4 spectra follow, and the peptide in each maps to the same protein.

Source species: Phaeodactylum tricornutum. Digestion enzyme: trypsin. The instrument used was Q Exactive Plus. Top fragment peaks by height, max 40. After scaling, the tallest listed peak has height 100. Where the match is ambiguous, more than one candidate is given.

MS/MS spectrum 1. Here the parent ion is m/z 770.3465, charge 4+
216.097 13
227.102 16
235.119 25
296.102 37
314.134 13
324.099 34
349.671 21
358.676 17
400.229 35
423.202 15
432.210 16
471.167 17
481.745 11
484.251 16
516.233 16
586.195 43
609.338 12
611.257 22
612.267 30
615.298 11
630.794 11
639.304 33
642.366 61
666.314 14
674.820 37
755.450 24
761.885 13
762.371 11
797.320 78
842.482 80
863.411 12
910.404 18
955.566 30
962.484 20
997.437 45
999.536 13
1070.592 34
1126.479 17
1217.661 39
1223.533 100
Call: HPGSHVTFVSNNAYENTPESLGEC[Carbamidomethyl]FER (99%)
Fragment assignments: 216.097 (internal-NT), 227.102 (internal-PE), 235.119 (b2), 314.134 (internal-PES), 349.671 (b7-H2O++), 358.676 (b7++), 423.202 (b8-H2O++), 432.210 (b8++), 481.745 (b9++), 516.233 (b5), 611.257 (y4), 612.267 (y10++), 615.298 (b6), 630.794 (b12-NH3++), 639.304 (b12++), 666.314 (b13-NH3++), 674.820 (b13++), 797.320 (y6), 863.411 (b8), 910.404 (y7), 962.484 (b9), 997.437 (y8), 1126.479 (y9), 1223.533 (y10)
Looks chimeric with: C[Carbamidomethyl]YFDISIGGKPAGR/2 at m/z 770.88, with 324.099 (b2), 400.229 (y4), 471.167 (b3), 586.195 (b4), 642.366 (y7), 755.450 (y8), 842.482 (y9), 955.566 (y10), 1070.592 (y11), 1217.661 (y12)

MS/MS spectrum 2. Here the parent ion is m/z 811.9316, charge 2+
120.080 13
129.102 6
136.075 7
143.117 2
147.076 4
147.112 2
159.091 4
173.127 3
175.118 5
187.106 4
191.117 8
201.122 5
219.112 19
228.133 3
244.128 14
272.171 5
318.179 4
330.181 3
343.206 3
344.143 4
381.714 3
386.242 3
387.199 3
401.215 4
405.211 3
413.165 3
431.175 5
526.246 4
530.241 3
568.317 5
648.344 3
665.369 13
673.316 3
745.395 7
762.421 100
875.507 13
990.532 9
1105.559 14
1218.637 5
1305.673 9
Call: FAVSLDDLPPPQAPR (99%)
Fragment assignments: 120.080 (imm F), 173.127 (internal-SL-CO), 175.118 (y1), 187.106 (internal-VS), 191.117 (a2), 201.122 (internal-SL), 219.112 (b2), 272.171 (y2), 318.179 (b3), 343.206 (y3), 344.143 (internal-LDD), 381.714 (y7++), 387.199 (b4-H2O), 405.211 (b4), 431.175 (internal-SLDD), 568.317 (y5), 648.344 (y6-NH3), 665.369 (y6), 745.395 (y7-NH3), 762.421 (y7), 875.507 (y8), 990.532 (y9), 1105.559 (y10), 1218.637 (y11), 1305.673 (y12)

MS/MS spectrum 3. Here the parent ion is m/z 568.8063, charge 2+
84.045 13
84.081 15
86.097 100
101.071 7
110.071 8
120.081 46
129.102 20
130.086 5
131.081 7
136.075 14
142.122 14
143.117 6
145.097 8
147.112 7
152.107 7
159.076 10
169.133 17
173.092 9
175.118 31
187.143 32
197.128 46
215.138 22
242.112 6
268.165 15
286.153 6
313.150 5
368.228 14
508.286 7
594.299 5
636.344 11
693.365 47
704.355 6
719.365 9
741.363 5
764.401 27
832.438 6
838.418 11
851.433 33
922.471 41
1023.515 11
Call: LTASAGGAFSVR (99%)
Fragment assignments: 86.097 (imm L/I), 120.081 (imm F), 131.081 (internal-AS-CO), 145.097 (internal-TA-CO), 159.076 (internal-AS), 173.092 (internal-TA), 175.118 (y1), 187.143 (a2), 197.128 (b2-H2O), 215.138 (b2), 268.165 (b3-H2O), 508.286 (y4), 636.344 (y6), 693.365 (y7), 764.401 (y8), 851.433 (y9), 922.471 (y10), 1023.515 (y11)

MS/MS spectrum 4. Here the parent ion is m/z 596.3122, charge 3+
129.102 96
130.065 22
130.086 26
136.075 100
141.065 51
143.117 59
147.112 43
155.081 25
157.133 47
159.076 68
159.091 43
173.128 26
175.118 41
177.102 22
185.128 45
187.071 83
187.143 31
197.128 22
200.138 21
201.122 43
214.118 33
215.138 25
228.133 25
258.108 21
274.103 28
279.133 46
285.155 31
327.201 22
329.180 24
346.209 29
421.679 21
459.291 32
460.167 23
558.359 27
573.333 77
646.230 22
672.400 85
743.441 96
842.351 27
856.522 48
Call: ADADSADLTALAVNLQAK (99%)
Fragment assignments: 129.102 (y1-H2O), 130.086 (y1-NH3), 147.112 (y1), 157.133 (internal-AL-CO), 159.076 (a2), 185.128 (internal-AL), 187.071 (b2), 187.143 (internal-LT-CO), 197.128 (internal-LT-H2O), 200.138 (y2-H2O), 201.122 (y2-NH3), 214.118 (internal-VN), 215.138 (internal-LT), 228.133 (internal-NL), 258.108 (b3), 274.103 (internal-ADS), 285.155 (internal-AVN), 327.201 (internal-VNL), 329.180 (y3-NH3), 346.209 (y3), 459.291 (y4), 460.167 (b5), 573.333 (y5), 646.230 (b7), 672.400 (y6), 743.441 (y7), 842.351 (b9-H2O), 856.522 (y8)

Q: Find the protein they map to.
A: Gfo/Idh/MocA-like oxidoreductase N-terminal domain-containing protein (PHATRDRAFT_49287, B7GA38).

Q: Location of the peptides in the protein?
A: LTASAGGAFSVR (119-130), ADADSADLTALAVNLQAK (431-448), FAVSLDDLPPPQAPR (879-893), HPGSHVTFVSNNAYENTPESLGECFER (968-994).

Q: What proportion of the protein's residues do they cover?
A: 6% of the sequence (72 out of 1167 residues).